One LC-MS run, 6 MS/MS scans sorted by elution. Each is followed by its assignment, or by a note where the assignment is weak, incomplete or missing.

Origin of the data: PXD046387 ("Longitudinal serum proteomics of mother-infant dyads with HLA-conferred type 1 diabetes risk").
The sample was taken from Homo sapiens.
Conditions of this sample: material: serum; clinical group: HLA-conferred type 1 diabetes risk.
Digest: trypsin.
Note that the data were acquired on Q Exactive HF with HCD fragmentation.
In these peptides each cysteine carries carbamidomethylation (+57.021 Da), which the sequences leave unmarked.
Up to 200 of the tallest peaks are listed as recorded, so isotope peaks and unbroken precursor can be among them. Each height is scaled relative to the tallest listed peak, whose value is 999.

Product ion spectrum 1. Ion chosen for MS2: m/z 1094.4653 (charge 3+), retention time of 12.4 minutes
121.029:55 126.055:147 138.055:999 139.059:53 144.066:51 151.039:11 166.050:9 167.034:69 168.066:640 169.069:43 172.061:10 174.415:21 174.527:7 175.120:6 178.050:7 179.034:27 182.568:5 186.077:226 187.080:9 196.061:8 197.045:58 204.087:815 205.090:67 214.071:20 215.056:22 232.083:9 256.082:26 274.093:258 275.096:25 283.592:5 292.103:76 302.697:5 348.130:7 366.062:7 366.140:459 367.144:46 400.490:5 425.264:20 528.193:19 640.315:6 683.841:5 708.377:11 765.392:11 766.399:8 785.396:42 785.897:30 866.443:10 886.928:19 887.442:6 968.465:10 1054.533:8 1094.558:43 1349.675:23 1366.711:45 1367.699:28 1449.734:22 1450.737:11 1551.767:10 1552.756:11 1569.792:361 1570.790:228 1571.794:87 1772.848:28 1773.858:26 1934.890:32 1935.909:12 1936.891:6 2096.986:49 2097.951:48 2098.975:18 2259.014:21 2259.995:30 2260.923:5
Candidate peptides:
1. VVN[Glycan:HexNAc4Hex5NeuAc1]STTGPGEHLR via the M+1 peak (good, 90%)
Monoisotopic mass: 3279.3771 Da
Intensity explained: 85%
From protein: Thrombospondin-1 (THBS1, P07996)
Precursor neutral mass: 3280.374 Da (M+1 peak)
Assigned peaks: HexNAc fragment oxonium at 138.055 | HexNAc fragment oxonium isotope at 139.059 | HexNAc fragment oxonium at 144.066 | HexNAc-2H2O oxonium at 168.066 | HexNAc-2H2O oxonium isotope at 169.069 | HexNAc-H2O oxonium at 186.077 | HexNAc-H2O oxonium isotope at 187.080 | HexNAc oxonium at 204.087 | HexNAc oxonium isotope at 205.090 | NeuAc-H2O oxonium at 274.093 | NeuAc-H2O oxonium isotope at 275.096 | NeuAc oxonium at 292.103 | HexHexNAc oxonium at 366.140 | HexHexNAc oxonium isotope at 367.144 | y3 at 425.264 | Hex2HexNAc oxonium at 528.193 | y6 at 708.377 | y7 at 765.392 | y7 isotope at 766.399 | Y1++ at 785.396 | Y1++ isotope at 785.897 | Y2++ at 886.928 | Y0 at 1366.711 | Y1 at 1569.792 | Y1 isotope at 1570.790 | Y1 2nd isotope at 1571.794 | Y2 at 1772.848 | Y2 isotope at 1773.858 | Y3 at 1934.890 | Y3 isotope at 1935.909 | Y4 at 2096.986 | Y5 at 2259.014

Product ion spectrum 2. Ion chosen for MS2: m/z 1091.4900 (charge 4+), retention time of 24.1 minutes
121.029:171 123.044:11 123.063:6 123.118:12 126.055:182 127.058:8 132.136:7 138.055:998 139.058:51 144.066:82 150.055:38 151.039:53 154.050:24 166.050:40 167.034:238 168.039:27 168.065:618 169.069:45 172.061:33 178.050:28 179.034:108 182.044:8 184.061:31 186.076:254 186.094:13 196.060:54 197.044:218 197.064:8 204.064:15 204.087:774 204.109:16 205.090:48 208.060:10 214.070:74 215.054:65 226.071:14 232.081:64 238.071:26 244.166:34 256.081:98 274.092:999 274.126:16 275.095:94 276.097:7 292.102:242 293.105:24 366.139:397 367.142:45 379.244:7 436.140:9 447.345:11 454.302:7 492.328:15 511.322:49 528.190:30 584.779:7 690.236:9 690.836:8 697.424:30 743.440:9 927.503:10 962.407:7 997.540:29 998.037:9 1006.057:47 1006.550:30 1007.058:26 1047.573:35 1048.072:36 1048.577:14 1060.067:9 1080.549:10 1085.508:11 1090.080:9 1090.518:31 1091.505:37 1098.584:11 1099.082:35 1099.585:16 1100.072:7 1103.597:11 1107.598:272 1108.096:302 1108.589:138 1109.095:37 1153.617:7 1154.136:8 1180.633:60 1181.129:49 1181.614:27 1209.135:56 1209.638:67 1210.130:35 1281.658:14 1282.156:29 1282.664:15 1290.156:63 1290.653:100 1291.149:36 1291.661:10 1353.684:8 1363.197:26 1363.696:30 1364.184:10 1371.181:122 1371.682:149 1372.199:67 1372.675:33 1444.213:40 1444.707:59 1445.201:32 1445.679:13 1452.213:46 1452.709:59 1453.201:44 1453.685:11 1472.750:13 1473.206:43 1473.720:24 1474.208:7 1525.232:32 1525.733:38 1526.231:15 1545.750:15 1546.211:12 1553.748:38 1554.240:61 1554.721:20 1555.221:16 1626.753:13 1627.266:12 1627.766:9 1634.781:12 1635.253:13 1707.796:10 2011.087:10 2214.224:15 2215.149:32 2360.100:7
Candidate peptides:
1. KLHINHNN[Glycan:HexNAc4Hex5Fuc1NeuAc2]LTESVGPLPK via the M+1 peak (good, 90%)
Monoisotopic mass: 4360.9314 Da
Intensity explained: 69%
From protein: Lumican (LUM, P51884)
Precursor neutral mass: 4361.931 Da (M+1 peak)
Assigned peaks: HexNAc fragment oxonium at 138.055 | HexNAc fragment oxonium isotope at 139.058 | HexNAc fragment oxonium at 144.066 | HexNAc-2H2O oxonium at 168.065 | HexNAc-2H2O oxonium isotope at 169.069 | HexNAc-H2O oxonium at 186.076 | HexNAc oxonium at 204.087 | HexNAc oxonium isotope at 205.090 | y2 at 244.166 | NeuAc-H2O oxonium at 274.092 | NeuAc-H2O oxonium isotope at 275.095 | NeuAc-H2O oxonium 2nd isotope at 276.097 | NeuAc oxonium at 292.102 | NeuAc oxonium isotope at 293.105 | HexHexNAc oxonium at 366.139 | HexHexNAc oxonium isotope at 367.142 | b4 at 492.328 | y5 at 511.322 | Hex2HexNAc oxonium at 528.190 | y7 at 697.424 | Y0++ at 1006.057 | Y0++ isotope at 1006.550 | Y0++ 2nd isotope at 1007.058 | Y1++ at 1107.598 | Y1++ isotope at 1108.096 | Y1++ 2nd isotope at 1108.589 | Y1++ 3rd isotope at 1109.095 | Y1+Fuc++ at 1180.633 | Y1+Fuc++ isotope at 1181.129 | Y2++ at 1209.135 | Y2++ isotope at 1209.638 | Y2++ 2nd isotope at 1210.130 | Y2+Fuc++ at 1282.156 | Y2+Fuc++ isotope at 1282.664 | Y3++ at 1290.156 | Y3++ isotope at 1290.653 | Y3++ 2nd isotope at 1291.149 | Y3++ 3rd isotope at 1291.661 | Y4++ at 1371.181 | Y4++ isotope at 1371.682 | Y5++ at 1452.213 | Y5++ isotope at 1452.709 | Y5++ 2nd isotope at 1453.201 | Y0 at 2011.087

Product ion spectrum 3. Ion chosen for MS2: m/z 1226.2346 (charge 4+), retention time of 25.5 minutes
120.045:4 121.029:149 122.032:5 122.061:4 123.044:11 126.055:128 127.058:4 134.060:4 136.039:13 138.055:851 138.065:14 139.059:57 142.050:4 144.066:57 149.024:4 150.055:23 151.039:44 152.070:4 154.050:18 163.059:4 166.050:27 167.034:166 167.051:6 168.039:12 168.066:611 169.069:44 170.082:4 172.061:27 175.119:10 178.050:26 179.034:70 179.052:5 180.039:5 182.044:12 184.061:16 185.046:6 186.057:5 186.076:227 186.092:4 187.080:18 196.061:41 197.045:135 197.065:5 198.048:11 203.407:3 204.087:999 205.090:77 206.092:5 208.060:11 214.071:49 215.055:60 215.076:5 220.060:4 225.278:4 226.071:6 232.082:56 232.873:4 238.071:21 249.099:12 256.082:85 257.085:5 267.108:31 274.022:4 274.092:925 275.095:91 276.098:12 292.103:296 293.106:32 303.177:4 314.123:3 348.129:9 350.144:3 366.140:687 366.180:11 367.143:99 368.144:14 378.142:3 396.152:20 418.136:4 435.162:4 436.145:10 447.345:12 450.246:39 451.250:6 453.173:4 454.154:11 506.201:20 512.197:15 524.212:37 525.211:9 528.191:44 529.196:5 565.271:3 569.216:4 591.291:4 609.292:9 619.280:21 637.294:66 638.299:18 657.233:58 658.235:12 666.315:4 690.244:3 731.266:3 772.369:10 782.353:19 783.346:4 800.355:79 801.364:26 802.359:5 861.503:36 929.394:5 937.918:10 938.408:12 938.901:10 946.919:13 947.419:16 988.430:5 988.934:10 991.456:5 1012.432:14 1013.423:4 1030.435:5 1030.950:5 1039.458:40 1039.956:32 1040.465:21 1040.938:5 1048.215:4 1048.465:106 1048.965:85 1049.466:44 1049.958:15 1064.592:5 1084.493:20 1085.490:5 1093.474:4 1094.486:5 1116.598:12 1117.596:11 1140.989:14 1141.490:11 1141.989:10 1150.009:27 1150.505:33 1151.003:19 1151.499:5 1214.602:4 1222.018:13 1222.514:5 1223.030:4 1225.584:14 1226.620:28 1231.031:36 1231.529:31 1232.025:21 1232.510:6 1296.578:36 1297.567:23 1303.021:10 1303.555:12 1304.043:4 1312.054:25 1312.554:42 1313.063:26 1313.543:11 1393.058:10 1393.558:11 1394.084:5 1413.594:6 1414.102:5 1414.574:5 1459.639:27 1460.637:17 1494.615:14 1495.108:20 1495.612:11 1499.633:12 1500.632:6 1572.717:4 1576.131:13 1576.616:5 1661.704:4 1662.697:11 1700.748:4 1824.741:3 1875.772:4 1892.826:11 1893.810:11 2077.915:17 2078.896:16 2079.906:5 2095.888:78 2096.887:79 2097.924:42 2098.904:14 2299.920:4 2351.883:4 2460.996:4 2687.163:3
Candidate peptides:
1. EHEGAIYPDN[Glycan:HexNAc5Hex6Fuc1NeuAc3]TTDFQR via the M+2 peak (good, 90%)
Monoisotopic mass: 4898.8916 Da
Intensity explained: 72%
From protein: Ceruloplasmin (CP, P00450)
Precursor neutral mass: 4900.909 Da (M+2 peak)
Assigned peaks: HexNAc fragment oxonium at 138.055 | HexNAc fragment oxonium isotope at 139.059 | HexNAc fragment oxonium at 144.066 | HexNAc-2H2O oxonium at 168.066 | HexNAc-2H2O oxonium isotope at 169.069 | HexNAc-H2O oxonium at 186.076 | HexNAc-H2O oxonium isotope at 187.080 | HexNAc oxonium at 204.087 | HexNAc oxonium isotope at 205.090 | HexNAc oxonium 2nd isotope at 206.092 | b2-H2O at 249.099 | b2 at 267.108 | NeuAc-H2O oxonium at 274.092 | NeuAc-H2O oxonium isotope at 275.095 | NeuAc-H2O oxonium 2nd isotope at 276.098 | NeuAc oxonium at 292.103 | NeuAc oxonium isotope at 293.106 | HexHexNAc oxonium at 366.140 | HexHexNAc oxonium isotope at 367.143 | HexHexNAc oxonium 2nd isotope at 368.144 | b3 at 396.152 | y3 at 450.246 | y3 isotope at 451.250 | b5-H2O at 506.201 | HexHexNAcFuc oxonium at 512.197 | b5 at 524.212 | b5 isotope at 525.211 | Hex2HexNAc oxonium at 528.191 | Hex2HexNAc oxonium isotope at 529.196 | b6-H2O at 619.280 | b6 at 637.294 | b6 isotope at 638.299 | HexHexNAcNeuAc oxonium at 657.233 | HexHexNAcNeuAc oxonium isotope at 658.235 | b7-H2O at 782.353 | b7 at 800.355 | b7 isotope at 801.364 | Y0++ at 946.919 | Y0++ isotope at 947.419 | b9 at 1012.432 | Y1++ at 1048.465 | Y1++ isotope at 1048.965 | Y1++ 2nd isotope at 1049.466 | Y2++ at 1150.009 | Y2++ isotope at 1150.505 | Y2++ 2nd isotope at 1151.003 | Y2++ 3rd isotope at 1151.499 | Y3++ at 1231.031 | Y3++ isotope at 1231.529 | Y3++ 2nd isotope at 1232.025 | Y4++ at 1312.054 | Y4++ isotope at 1312.554 | Y4++ 2nd isotope at 1313.063 | Y0 at 1892.826

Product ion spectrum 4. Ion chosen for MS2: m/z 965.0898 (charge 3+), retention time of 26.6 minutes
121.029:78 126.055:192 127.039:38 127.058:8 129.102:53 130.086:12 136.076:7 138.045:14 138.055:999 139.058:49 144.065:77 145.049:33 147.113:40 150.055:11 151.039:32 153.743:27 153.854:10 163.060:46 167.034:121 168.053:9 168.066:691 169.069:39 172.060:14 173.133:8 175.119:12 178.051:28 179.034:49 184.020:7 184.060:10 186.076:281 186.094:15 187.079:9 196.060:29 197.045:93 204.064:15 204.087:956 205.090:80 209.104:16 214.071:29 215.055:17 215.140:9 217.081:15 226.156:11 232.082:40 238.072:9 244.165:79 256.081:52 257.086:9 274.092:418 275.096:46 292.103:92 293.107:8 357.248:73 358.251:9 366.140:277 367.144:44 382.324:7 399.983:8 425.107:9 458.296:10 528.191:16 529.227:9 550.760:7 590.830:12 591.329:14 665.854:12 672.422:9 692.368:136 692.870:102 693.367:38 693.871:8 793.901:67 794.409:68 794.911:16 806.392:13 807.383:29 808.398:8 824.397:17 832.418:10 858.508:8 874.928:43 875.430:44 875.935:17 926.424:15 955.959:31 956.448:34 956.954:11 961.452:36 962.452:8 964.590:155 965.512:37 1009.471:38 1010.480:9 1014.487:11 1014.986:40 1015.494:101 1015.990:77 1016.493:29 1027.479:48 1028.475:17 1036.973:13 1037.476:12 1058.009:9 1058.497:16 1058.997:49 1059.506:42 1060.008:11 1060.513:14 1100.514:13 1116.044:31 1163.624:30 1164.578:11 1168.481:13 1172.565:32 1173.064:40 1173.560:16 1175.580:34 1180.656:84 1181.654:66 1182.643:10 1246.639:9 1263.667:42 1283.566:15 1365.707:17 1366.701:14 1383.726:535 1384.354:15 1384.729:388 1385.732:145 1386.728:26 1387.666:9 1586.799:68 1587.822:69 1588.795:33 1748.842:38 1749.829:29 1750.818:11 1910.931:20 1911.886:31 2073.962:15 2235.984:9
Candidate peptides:
1. HAN[Glycan:HexNAc3Hex5NeuAc1]WTLTPLK via the M+2 peak (good, 90%)
Monoisotopic mass: 2890.2377 Da
Intensity explained: 71%
From protein: Serum paraoxonase/arylesterase 1 (PON1, P27169)
Precursor neutral mass: 2892.248 Da (M+2 peak)
Assigned peaks: y1-H2O at 129.102 | y1-NH3 at 130.086 | HexNAc fragment oxonium at 138.055 | HexNAc fragment oxonium isotope at 139.058 | HexNAc fragment oxonium at 144.065 | y1 at 147.113 | HexNAc-2H2O oxonium at 168.066 | HexNAc-2H2O oxonium isotope at 169.069 | HexNAc-H2O oxonium at 186.076 | HexNAc-H2O oxonium isotope at 187.079 | HexNAc oxonium at 204.087 | HexNAc oxonium isotope at 205.090 | b2 at 209.104 | internal TL at 215.140 | NeuAc-H2O oxonium at 274.092 | NeuAc-H2O oxonium isotope at 275.096 | NeuAc oxonium at 292.103 | NeuAc oxonium isotope at 293.107 | y3 at 357.248 | y3 isotope at 358.251 | HexHexNAc oxonium at 366.140 | HexHexNAc oxonium isotope at 367.144 | y4 at 458.296 | Hex2HexNAc oxonium at 528.191 | Y0++ at 590.830 | Y0++ isotope at 591.329 | Y1++ at 692.368 | Y1++ isotope at 692.870 | Y1++ 2nd isotope at 693.367 | Y1++ 3rd isotope at 693.871 | Y2++ at 793.901 | Y2++ isotope at 794.409 | Y2++ 2nd isotope at 794.911 | b7-H2O at 806.392 | b7-NH3 at 807.383 | b7 at 824.397 | Y3++ at 874.928 | Y3++ isotope at 875.430 | Y3++ 2nd isotope at 875.935 | Y4++ at 955.959 | Y5++ at 1036.973 | Y5++ isotope at 1037.476 | Y0 at 1180.656 | Y0 isotope at 1181.654 | Y1 at 1383.726 | Y1 isotope at 1384.729 | Y1 2nd isotope at 1385.732 | Y1 3rd isotope at 1386.728 | Y2 at 1586.799 | Y3 at 1748.842 | Y4 at 1910.931

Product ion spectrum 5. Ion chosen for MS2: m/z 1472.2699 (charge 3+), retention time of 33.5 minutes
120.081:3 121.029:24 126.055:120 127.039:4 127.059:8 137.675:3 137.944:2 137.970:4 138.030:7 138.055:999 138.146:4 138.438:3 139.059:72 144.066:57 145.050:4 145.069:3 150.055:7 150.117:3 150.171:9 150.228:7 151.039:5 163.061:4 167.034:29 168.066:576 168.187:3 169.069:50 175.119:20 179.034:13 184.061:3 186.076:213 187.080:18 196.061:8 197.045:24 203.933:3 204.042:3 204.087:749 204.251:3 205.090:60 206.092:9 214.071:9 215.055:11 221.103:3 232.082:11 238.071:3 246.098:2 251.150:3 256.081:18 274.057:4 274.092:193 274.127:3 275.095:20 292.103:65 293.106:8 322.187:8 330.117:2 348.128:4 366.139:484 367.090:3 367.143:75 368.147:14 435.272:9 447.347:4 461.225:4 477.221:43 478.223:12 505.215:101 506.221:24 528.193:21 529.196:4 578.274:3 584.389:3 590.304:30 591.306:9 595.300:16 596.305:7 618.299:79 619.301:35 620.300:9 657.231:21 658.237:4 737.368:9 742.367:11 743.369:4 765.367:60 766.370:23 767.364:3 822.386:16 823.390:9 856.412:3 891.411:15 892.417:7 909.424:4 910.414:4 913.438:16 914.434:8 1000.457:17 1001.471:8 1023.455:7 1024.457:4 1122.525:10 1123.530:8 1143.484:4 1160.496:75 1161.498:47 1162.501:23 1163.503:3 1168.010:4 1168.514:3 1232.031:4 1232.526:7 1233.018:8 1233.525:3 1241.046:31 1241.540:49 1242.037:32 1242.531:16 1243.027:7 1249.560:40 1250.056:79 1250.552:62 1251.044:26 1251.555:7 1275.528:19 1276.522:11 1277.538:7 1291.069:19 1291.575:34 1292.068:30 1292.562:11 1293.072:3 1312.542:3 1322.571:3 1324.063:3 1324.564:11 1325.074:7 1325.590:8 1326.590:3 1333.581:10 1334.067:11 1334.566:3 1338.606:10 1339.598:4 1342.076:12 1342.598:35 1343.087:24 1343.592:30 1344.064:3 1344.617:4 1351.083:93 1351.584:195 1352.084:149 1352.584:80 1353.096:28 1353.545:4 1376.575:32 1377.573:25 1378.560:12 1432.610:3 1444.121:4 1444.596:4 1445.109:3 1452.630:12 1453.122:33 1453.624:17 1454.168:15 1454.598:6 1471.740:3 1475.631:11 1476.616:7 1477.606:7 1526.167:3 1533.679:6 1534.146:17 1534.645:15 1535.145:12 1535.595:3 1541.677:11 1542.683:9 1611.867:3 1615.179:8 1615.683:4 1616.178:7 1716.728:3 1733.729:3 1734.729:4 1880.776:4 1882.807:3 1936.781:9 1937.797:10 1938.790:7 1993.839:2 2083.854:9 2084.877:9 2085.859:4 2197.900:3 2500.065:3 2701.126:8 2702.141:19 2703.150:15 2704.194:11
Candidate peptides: no confident match
Precursor neutral mass: 4413.788 Da

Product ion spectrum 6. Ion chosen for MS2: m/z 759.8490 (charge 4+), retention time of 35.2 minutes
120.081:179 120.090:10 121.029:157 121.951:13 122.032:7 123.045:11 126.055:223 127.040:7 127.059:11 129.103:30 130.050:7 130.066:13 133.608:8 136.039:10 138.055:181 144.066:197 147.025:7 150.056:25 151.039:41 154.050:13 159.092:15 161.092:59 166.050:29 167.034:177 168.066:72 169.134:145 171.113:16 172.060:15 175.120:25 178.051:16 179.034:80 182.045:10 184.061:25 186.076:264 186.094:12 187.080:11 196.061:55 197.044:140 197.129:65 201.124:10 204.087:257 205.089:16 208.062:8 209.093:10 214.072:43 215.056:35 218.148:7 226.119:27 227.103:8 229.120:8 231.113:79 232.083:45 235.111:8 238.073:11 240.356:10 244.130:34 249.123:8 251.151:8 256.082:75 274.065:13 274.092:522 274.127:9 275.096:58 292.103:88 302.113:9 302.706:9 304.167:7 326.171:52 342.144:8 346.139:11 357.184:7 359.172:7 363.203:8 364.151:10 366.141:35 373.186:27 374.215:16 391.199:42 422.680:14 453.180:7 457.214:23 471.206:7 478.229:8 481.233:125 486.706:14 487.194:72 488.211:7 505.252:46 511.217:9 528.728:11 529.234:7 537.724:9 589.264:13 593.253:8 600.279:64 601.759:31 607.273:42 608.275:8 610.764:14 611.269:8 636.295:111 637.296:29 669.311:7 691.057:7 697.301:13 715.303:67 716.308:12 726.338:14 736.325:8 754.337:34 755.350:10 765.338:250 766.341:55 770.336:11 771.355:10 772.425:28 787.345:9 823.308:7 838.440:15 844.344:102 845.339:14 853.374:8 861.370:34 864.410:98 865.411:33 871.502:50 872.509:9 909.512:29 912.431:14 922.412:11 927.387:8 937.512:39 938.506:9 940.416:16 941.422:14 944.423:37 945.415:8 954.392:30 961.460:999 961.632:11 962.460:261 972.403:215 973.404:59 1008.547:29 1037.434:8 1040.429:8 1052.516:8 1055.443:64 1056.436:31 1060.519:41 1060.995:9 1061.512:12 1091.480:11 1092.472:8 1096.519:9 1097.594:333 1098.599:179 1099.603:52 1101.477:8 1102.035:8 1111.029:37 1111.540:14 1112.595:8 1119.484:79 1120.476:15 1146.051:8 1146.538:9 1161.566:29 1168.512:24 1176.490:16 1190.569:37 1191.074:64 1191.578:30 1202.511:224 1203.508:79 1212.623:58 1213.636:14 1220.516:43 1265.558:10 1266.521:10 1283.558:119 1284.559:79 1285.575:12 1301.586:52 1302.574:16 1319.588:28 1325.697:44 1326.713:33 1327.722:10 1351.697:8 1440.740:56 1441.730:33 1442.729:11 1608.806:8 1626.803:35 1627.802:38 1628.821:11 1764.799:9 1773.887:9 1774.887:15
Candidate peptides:
1. DKFSEFWDLDPEVRPTSAVAA plus O-linked sugar of composition HexNAc1Hex1NeuAc1 (+656.228 Da), site not determined (good, 90%)
Precursor neutral mass: 3035.367 Da
Assigned peaks: F immonium at 120.081 | HexNAc fragment oxonium at 138.055 | HexNAc fragment oxonium at 144.066 | W immonium at 159.092 | y2 at 161.092 | HexNAc-2H2O oxonium at 168.066 | HexNAc-H2O oxonium at 186.076 | HexNAc-H2O oxonium isotope at 187.080 | HexNAc oxonium at 204.087 | HexNAc oxonium isotope at 205.089 | b2-H2O at 226.119 | b2 at 244.130 | NeuAc-H2O oxonium at 274.092 | NeuAc-H2O oxonium isotope at 275.096 | NeuAc oxonium at 292.103 | internal LDP at 326.171 | internal FSE-H2O at 346.139 | internal KFS at 363.203 | internal FSE at 364.151 | HexHexNAc oxonium at 366.141 | b3-H2O at 373.186 | b3 at 391.199 | internal FSEF at 511.217 | b5-H2O at 589.264 | b5 at 607.273 | b5 isotope at 608.275 | b6 at 754.337 | y8 at 772.425 | y9 at 871.502 | y9 isotope at 872.509 | b7 at 940.416 | b7 isotope at 941.422 | b8 at 1055.443 | y19-NH3++ at 1060.519 | y11 at 1097.594 | y11 isotope at 1098.599 | y11 2nd isotope at 1099.603 | b9 at 1168.512 | Y0++ at 1190.569 | Y0++ isotope at 1191.074 | Y0++ 2nd isotope at 1191.578 | y12 at 1212.623 | y12 isotope at 1213.636 | b10 at 1283.558 | b10 isotope at 1284.559 | y13 at 1325.697 | y14 at 1440.740 | y15 at 1626.803 | y15 isotope at 1627.802